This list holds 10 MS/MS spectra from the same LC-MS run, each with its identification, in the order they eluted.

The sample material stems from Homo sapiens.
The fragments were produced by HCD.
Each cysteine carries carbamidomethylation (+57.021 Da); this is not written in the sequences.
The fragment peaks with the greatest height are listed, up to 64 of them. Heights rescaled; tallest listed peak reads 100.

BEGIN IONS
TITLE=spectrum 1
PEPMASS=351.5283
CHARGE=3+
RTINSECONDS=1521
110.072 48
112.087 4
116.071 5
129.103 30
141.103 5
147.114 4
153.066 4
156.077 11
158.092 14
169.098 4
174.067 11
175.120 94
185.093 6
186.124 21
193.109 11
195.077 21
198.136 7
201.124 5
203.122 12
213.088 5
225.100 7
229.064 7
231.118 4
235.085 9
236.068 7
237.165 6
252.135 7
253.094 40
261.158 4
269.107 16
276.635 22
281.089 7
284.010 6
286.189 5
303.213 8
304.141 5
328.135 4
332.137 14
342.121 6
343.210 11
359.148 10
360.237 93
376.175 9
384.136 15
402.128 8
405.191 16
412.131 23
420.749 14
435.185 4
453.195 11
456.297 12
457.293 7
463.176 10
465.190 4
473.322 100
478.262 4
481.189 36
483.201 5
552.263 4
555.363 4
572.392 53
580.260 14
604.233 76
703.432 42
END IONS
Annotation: 175.120 [y1 +R] | 303.213 [y2 +K] | 360.237 [y3 +G] | 473.322 [y4 +L] | 237.165 [y4++] | 572.392 [y5 +V] | 703.432 [y6 +M] | 420.749 [y7++ +H] | 478.262 [y8++ +D] | 213.088 [b2 +PD] | 481.189 [b4 +HM] | 580.260 [b5 +V] | 158.092 [y1-NH3] | 286.189 [y2-NH3] | 343.210 [y3-NH3] | 456.297 [y4-NH3] | 555.363 [y5-NH3] | 195.077 [b2-H2O] | 332.137 [b3-H2O] | 463.176 [b4-H2O] | 185.093 [a2] | 453.195 [a4] | 552.263 [a5] | 186.124 [GK internal] | 203.122 [MV-CO internal] | 225.100 [DH-CO internal] | 231.118 [MV internal] | 253.094 [DH internal] | 269.107 [HM internal] | 384.136 [DHM internal] | 110.072 [immonium H] | 112.087 [immonium R-NH3]
Possible sequences:
- PDHMVLGKR, probability 0.99

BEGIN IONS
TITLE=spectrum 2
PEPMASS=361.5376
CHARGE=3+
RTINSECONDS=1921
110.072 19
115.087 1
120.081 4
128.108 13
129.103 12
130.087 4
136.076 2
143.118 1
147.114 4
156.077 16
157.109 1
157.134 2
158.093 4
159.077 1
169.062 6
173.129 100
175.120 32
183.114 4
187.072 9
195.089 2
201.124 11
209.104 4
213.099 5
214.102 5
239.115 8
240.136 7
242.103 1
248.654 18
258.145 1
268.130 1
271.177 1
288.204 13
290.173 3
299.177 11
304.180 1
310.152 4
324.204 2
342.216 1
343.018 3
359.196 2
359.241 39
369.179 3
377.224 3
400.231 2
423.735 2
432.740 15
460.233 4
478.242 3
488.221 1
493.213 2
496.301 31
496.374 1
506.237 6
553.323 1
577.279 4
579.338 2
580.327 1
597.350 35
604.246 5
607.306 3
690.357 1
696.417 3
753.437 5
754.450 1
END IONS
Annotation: 175.120 [y1 +R] | 288.204 [y2 +L] | 359.241 [y3 +A] | 496.301 [y4 +H] | 248.654 [y4++] | 597.350 [y5 +T] | 299.177 [y5++] | 696.417 [y6 +V] | 753.437 [y7 +G] | 377.224 [y7++] | 201.124 [b2 +SI] | 157.109 [y1-H2O] | 158.093 [y1-NH3] | 271.177 [y2-NH3] | 342.216 [y3-NH3] | 579.338 [y5-H2O] | 580.327 [y5-NH3] | 290.173 [y5-H2O++] | 432.740 [y8-H2O++] | 183.114 [b2-H2O] | 369.179 [b4-H2O] | 173.129 [a2] | 159.077 [EG-CO internal] | 169.062 [EG-H2O internal] | 187.072 [EG internal] | 209.104 [HA internal] | 239.115 [TH internal] | 240.136 [GVT-H2O internal] | 258.145 [GVT internal] | 310.152 [THA internal] | 110.072 [immonium H]
Possible sequences:
- SIEGVTHALR, probability 0.99

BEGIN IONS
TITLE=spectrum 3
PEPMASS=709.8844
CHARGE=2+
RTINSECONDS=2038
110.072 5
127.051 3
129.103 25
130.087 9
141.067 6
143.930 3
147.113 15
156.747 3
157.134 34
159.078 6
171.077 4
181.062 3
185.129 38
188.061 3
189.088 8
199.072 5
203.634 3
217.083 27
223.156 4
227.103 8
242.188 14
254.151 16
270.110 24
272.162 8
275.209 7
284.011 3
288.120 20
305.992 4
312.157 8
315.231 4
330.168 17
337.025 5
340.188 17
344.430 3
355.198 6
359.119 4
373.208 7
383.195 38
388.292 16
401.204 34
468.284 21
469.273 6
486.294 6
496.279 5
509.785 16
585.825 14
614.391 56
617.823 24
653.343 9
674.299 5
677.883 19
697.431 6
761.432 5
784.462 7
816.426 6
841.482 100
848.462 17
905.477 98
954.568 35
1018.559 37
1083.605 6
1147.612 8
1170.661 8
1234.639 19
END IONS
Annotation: 147.113 [y1 +K] | 275.209 [y2 +K] | 388.292 [y3 +L] | 614.391 [y5 +PE] | 761.432 [y6 +M[Oxidation]] | 848.462 [y7 +S] | 905.477 [y8 +G] | 1018.559 [y9 +L] | 509.785 [y9++] | 1147.612 [y10 +E] | 1234.639 [y11 +S] | 617.823 [y11++] | 653.343 [y12++ +A] | 185.129 [b2 +IA] | 272.162 [b3 +S] | 401.204 [b4 +E] | 129.103 [y1-H2O] | 130.087 [y1-NH3] | 697.431 [y6-CH4SO] | 784.462 [y7-CH4SO] | 841.482 [y8-CH4SO] | 954.568 [y9-CH4SO] | 1083.605 [y10-CH4SO] | 585.825 [y11-CH4SO++] | 254.151 [b3-H2O] | 383.195 [b4-H2O] | 496.279 [b5-H2O] | 157.134 [a2] | 373.208 [a4] | 677.883 [precursor-CH4SO++] | 141.067 [AS-H2O internal] | 159.078 [AS internal] | 189.088 [SE-CO internal] | 199.072 [SE-H2O internal] | 217.083 [SE internal] | 227.103 [PE internal] | 242.188 [LK internal] | 270.110 [ASE-H2O internal] | 288.120 [ASE internal] | 312.157 [SEL-H2O internal] | 330.168 [SEL internal] | 340.188 [PEL internal] | 468.284 [PELK internal]
Possible sequences:
- IASELGSM[Oxidation]PELKK, probability 0.99

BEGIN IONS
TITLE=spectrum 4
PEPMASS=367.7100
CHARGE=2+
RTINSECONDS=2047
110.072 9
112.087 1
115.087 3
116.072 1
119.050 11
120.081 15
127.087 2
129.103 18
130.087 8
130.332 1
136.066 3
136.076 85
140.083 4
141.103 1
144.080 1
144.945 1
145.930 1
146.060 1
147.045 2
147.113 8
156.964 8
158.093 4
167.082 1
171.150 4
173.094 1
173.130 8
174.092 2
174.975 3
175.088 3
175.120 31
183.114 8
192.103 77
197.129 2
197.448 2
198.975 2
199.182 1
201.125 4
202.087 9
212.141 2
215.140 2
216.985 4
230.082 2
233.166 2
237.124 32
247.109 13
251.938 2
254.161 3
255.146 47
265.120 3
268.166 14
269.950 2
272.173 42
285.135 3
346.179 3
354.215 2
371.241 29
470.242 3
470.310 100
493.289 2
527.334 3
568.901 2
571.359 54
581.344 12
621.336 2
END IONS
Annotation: 175.120 [y1 +R] | 272.173 [y2 +P] | 371.241 [y3 +V] | 470.310 [y4 +V] | 571.359 [y5 +T] | 265.120 [b2 +YT] | 158.093 [y1-NH3] | 254.161 [y2-H2O] | 255.146 [y2-NH3] | 354.215 [y3-NH3] | 247.109 [b2-H2O] | 346.179 [b3-H2O] | 237.124 [a2] | 173.130 [TV-CO internal] | 183.114 [TV-H2O internal] | 197.129 [VP internal] | 201.125 [TV internal] | 112.087 [immonium R-NH3] | 136.076 [immonium Y]
Possible sequences:
- YTVVPR, probability 0.90

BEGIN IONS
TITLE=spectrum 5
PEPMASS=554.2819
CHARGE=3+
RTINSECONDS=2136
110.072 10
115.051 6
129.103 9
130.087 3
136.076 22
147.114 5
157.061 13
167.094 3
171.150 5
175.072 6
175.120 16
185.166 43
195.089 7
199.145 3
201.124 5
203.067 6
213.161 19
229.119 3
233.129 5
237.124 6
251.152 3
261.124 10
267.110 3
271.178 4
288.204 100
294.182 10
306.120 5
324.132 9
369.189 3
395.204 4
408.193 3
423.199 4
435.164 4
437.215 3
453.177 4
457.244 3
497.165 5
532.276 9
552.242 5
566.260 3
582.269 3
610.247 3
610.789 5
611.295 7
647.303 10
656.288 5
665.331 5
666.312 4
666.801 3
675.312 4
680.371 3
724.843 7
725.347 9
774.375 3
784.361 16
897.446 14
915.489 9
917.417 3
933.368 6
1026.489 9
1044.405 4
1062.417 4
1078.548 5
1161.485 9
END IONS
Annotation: 175.120 [y1 +R] | 288.204 [y2 +I] | 532.276 [y4 +ED] | 647.303 [y5 +D] | 784.361 [y6 +H] | 897.446 [y7 +L] | 1026.489 [y8 +E] | 610.789 [y10++ +GH] | 675.312 [y11++ +E] | 724.843 [y12++ +V] | 774.375 [y13++ +V] | 213.161 [b2 +IV] | 271.178 [y2-NH3] | 666.801 [y11-NH3++] | 185.166 [a2] | 167.094 [GH-CO internal] | 171.150 [VV-CO internal] | 195.089 [GH internal] | 199.145 [VV internal] | 201.124 [VE-CO internal] | 229.119 [VE internal] | 251.152 [LH internal] | 267.110 [HE internal] | 306.120 [EGH-H2O internal] | 324.132 [EGH internal] | 423.199 [VEGH internal] | 437.215 [GHEL internal] | 453.177 [EGHE internal] | 497.165 [HDED internal] | 110.072 [immonium H] | 611.295 [y10++ isotope] | 725.347 [y12++ isotope]
Possible sequences:
- IVVEGHELHDEDIR, probability 0.99

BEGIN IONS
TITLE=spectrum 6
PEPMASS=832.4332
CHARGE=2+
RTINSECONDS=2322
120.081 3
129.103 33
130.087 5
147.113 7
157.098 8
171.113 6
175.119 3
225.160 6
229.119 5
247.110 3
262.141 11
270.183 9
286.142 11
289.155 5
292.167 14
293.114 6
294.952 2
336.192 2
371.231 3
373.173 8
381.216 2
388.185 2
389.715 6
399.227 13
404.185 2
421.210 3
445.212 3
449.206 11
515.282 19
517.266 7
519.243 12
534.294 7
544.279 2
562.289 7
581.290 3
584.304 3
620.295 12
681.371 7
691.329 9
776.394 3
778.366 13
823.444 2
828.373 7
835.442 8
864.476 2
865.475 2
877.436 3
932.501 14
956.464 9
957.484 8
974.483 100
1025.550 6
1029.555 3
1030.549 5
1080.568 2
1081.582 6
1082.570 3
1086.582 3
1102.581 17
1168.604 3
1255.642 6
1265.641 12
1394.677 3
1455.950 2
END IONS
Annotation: 147.113 [y1 +K] | 262.141 [y2 +D] | 519.243 [y5 +GAE] | 620.295 [y6 +T] | 691.329 [y7 +A] | 778.366 [y8 +S] | 877.436 [y9 +V] | 974.483 [y10 +P] | 1102.581 [y11 +K] | 1265.641 [y12 +Y] | 1394.677 [y13 +E] | 171.113 [b2 +IG] | 270.183 [b3 +V] | 399.227 [b4 +E] | 562.289 [b5 +Y] | 129.103 [y1-H2O] | 130.087 [y1-NH3] | 373.173 [y3-H2O] | 956.464 [y10-H2O] | 381.216 [b4-H2O] | 544.279 [b5-H2O] | 371.231 [a4] | 534.294 [a5] | 157.098 [GV internal] | 229.119 [VE internal] | 286.142 [GVE internal] | 292.167 [YK internal] | 293.114 [EY internal] | 421.210 [EYK internal] | 449.206 [GVEY internal]
Possible sequences:
- IGVEYKPVSATGAEDK, probability 0.99

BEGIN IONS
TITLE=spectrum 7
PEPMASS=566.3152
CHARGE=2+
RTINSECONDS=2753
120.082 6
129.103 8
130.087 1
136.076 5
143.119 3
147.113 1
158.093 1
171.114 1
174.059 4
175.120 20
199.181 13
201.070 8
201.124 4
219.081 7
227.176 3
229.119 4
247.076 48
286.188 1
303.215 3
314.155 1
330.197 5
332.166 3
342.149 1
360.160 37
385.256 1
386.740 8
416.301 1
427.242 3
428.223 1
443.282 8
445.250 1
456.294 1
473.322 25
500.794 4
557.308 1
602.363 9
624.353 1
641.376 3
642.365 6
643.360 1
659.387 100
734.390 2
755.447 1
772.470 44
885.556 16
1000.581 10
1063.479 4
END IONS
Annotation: 175.120 [y1 +R] | 303.215 [y2 +K] | 416.301 [y3 +L] | 473.322 [y4 +G] | 602.363 [y5 +E] | 659.387 [y6 +G] | 330.197 [y6++] | 772.470 [y7 +L] | 386.740 [y7++] | 885.556 [y8 +L] | 443.282 [y8++] | 1000.581 [y9 +D] | 500.794 [y9++] | 247.076 [b2 +MD] | 360.160 [b3 +L] | 158.093 [y1-NH3] | 286.188 [y2-NH3] | 456.294 [y4-NH3] | 641.376 [y6-H2O] | 642.365 [y6-NH3] | 755.447 [y7-NH3] | 342.149 [b3-H2O] | 219.081 [a2] | 332.166 [a3] | 557.308 [precursor-H2O++] | 143.119 [LG-CO internal] | 171.114 [LG internal] | 199.181 [LL-CO internal] | 201.124 [DL-CO internal] | 227.176 [LL internal] | 229.119 [DL internal]
Possible sequences:
- MDLLGEGLKR, probability 0.99

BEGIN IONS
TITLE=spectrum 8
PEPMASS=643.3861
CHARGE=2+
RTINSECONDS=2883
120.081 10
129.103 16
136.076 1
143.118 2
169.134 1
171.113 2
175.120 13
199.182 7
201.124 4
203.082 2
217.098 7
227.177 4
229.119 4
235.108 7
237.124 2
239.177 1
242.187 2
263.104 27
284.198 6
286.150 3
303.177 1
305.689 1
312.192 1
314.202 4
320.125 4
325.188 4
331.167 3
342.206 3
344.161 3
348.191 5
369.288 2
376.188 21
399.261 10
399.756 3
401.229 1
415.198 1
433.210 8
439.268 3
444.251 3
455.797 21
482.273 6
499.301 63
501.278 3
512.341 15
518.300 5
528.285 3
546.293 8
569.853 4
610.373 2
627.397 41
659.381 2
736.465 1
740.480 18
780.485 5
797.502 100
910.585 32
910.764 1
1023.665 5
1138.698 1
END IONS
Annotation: 175.120 [y1 +R] | 303.177 [y2 +Q] | 499.301 [y4 +PV] | 627.397 [y5 +K] | 314.202 [y5++] | 740.480 [y6 +I] | 797.502 [y7 +G] | 910.585 [y8 +L] | 455.797 [y8++] | 1023.665 [y9 +I] | 512.341 [y9++] | 1138.698 [y10 +D] | 569.853 [y10++] | 263.104 [b2 +FD] | 376.188 [b3 +I] | 546.293 [b5 +LG] | 659.381 [b6 +I] | 286.150 [y2-NH3] | 482.273 [y4-NH3] | 610.373 [y5-NH3] | 305.689 [y5-NH3++] | 528.285 [b5-H2O] | 235.108 [a2] | 348.191 [a3] | 518.300 [a5] | 143.118 [LG-CO internal] | 171.113 [LG internal] | 199.182 [IL-CO internal] | 201.124 [DI-CO internal] | 227.177 [IL internal] | 229.119 [DI internal] | 242.187 [IK internal] | 284.198 [ILG internal] | 325.188 [PVQ internal] | 342.206 [DIL internal] | 120.081 [immonium F]
Possible sequences:
- FDILGIKPVQR, probability 0.99

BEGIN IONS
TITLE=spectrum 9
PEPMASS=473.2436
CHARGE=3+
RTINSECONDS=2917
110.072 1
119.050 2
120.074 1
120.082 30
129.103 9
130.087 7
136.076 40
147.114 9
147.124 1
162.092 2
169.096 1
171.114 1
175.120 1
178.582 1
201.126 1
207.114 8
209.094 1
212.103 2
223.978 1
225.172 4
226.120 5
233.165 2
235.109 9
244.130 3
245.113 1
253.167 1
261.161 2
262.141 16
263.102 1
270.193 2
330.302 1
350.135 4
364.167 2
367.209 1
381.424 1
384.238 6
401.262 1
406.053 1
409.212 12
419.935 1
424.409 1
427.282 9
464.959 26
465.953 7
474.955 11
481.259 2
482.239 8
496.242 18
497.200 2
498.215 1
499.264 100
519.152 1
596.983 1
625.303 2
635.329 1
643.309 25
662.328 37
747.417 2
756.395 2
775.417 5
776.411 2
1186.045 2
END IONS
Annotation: 147.114 [y1 +K] | 262.141 [y2 +D] | 409.212 [y3 +F] | 496.242 [y4 +S] | 643.309 [y5 +F] | 756.395 [y6 +I] | 270.193 [b2 +RL] | 384.238 [b3 +N] | 499.264 [b4 +D] | 662.328 [b5 +Y] | 775.417 [b6 +I] | 129.103 [y1-H2O] | 130.087 [y1-NH3] | 244.130 [y2-H2O] | 245.113 [y2-NH3] | 625.303 [y5-H2O] | 253.167 [b2-NH3] | 367.209 [b3-NH3] | 481.259 [b4-H2O] | 482.239 [b4-NH3] | 747.417 [a6] | 207.114 [FS-CO internal] | 233.165 [IF-CO internal] | 235.109 [FS internal] | 261.161 [IF internal] | 263.102 [FD internal] | 350.135 [SFD internal] | 120.082 [immonium F] | 136.076 [immonium Y]
Possible sequences:
- RLNDYIFSFDK, probability 0.99

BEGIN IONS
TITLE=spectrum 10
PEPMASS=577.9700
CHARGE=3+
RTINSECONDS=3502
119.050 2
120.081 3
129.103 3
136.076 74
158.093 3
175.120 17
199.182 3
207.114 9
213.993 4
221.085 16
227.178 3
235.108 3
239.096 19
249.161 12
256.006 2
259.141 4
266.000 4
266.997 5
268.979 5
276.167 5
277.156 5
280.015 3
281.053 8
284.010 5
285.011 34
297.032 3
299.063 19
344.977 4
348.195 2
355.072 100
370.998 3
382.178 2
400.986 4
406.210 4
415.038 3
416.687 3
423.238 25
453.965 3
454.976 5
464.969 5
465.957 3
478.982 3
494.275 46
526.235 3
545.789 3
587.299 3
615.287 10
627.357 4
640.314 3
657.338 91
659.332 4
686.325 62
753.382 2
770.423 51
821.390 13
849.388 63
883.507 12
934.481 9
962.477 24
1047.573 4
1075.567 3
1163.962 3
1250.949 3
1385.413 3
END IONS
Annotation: 175.120 [y1 +R] | 276.167 [y2 +T] | 423.238 [y3 +F] | 494.275 [y4 +A] | 657.338 [y5 +Y] | 770.423 [y6 +L] | 883.507 [y7 +L] | 615.287 [b6] | 686.325 [b7 +A] | 849.388 [b8 +Y] | 962.477 [b9 +L] | 1075.567 [b10 +L] | 158.093 [y1-NH3] | 259.141 [y2-NH3] | 406.210 [y3-NH3] | 640.314 [y5-NH3] | 526.235 [b5-H2O] | 416.687 [b8-NH3++] | 821.390 [a8] | 934.481 [a9] | 199.182 [LL-CO internal] | 207.114 [AY-CO internal] | 227.178 [LL internal] | 235.108 [AY internal] | 249.161 [YL-CO internal] | 277.156 [YL internal] | 348.195 [AYL internal] | 382.178 [YAF internal] | 120.081 [immonium F] | 136.076 [immonium Y]
Possible sequences:
- DRGNTAAYLLYAFTR, probability 0.99